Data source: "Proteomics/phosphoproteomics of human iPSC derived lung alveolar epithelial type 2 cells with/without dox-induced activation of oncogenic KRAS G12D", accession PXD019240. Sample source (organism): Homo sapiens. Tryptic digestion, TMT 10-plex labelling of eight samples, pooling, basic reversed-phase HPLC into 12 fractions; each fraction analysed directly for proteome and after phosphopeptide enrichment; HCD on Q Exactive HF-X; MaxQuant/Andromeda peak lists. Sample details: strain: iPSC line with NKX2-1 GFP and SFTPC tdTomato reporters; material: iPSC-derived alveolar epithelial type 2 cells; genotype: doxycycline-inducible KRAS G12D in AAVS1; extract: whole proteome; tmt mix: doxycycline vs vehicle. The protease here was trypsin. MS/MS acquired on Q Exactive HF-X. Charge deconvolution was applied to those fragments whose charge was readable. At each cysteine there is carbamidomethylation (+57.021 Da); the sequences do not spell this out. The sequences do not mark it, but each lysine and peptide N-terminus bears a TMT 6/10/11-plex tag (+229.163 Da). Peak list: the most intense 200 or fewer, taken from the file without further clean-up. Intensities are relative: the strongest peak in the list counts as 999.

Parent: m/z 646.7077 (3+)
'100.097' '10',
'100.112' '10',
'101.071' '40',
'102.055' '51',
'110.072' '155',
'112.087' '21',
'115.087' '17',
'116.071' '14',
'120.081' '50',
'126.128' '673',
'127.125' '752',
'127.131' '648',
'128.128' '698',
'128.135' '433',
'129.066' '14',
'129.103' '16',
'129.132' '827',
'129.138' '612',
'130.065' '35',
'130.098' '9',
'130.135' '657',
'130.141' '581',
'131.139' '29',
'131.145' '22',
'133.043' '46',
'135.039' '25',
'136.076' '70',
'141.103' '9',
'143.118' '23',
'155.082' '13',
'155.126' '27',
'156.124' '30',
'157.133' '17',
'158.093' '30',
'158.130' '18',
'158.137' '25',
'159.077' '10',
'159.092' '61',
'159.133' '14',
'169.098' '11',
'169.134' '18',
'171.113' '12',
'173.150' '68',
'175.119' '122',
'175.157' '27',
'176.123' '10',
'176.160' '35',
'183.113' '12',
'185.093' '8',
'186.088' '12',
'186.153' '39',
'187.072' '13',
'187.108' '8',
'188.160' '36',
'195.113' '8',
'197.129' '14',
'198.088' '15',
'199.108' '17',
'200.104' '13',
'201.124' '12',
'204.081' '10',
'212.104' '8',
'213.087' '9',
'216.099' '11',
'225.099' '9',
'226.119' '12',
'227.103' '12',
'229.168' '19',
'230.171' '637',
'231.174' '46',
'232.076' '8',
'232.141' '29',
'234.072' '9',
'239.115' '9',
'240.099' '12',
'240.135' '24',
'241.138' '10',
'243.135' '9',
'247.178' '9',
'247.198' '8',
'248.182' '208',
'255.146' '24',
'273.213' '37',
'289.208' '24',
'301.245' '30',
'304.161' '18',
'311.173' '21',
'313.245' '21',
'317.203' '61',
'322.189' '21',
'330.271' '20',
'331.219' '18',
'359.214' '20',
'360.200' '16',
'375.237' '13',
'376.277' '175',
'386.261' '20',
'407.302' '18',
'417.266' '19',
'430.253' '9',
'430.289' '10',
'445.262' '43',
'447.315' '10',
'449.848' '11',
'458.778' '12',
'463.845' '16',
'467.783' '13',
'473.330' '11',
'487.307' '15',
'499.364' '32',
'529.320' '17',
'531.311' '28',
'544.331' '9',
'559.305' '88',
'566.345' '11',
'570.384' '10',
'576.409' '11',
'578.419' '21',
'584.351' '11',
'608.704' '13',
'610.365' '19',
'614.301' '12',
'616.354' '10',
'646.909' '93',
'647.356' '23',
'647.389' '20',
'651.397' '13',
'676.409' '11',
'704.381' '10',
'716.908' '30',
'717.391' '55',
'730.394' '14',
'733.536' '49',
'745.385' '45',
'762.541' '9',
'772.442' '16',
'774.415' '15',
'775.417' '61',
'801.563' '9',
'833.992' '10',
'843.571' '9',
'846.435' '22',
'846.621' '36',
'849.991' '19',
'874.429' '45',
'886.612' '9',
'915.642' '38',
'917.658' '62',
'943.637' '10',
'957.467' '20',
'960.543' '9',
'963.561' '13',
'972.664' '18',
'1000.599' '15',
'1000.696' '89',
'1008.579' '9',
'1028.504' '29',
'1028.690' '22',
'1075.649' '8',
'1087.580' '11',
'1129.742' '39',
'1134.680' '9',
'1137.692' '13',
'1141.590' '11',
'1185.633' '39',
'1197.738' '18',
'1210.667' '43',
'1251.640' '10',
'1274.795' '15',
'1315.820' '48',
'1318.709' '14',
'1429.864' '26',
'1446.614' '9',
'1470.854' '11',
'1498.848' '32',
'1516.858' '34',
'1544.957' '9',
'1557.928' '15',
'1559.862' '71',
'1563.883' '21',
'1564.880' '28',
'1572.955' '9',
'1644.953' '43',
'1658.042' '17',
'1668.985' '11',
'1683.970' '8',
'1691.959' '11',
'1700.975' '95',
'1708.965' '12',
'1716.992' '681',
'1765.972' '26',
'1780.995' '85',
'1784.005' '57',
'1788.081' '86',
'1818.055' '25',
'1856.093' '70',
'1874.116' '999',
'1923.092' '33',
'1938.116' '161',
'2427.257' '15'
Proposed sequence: SQNWEM[Oxidation]AIKK
Certainty: high
Modified residues: oxidation on M6 | Calculated monoisotopic mass: 1937.1013 Da | Error: -0.0 ppm | Backbone bonds with an ion: 9 of 9 | Source protein: Peptidyl-prolyl cis-trans isomerase D (PPID, Q08752) | Residues: 236-245 | Observed mass: 1937.101 Da | Residues whose order the peaks leave open: none
Ions assigned: 129.132 (tag reporter), 127.125 (tag reporter), 128.128 (tag reporter), 126.128 (tag reporter), 130.135 (tag reporter), 127.131 (tag reporter), 230.171 (intact tag), 129.138 (tag reporter), 130.141 (tag reporter), 128.135 (tag reporter), 376.277 (y1), 1938.116 (precursor), 1000.696 (y5-CH4SO), 559.305 (b3), 917.658 (y4), 159.092 (imm. W), 317.203 (b1), 717.391 (a4), 102.055 (imm. E), 733.536 (y2), 1315.820 (y7-CH4SO), 231.174 (intact tag 13C), 745.385 (b4), 874.429 (b5), 445.262 (b2), 101.071 (imm. Q), 1129.742 (y6-CH4SO), 846.621 (y3), 1498.848 (b9-CH4SO), 1028.504 (b7-CH4SO), 131.139 (tag reporter), 531.311 (a3), 1429.864 (y8-CH4SO), 289.208 (a1), 846.435 (a5), 131.145 (tag reporter), 957.467 (b6-CH4SO), 417.266 (a2), 1557.928 (y9-CH4SO), 1141.590 (b8-CH4SO)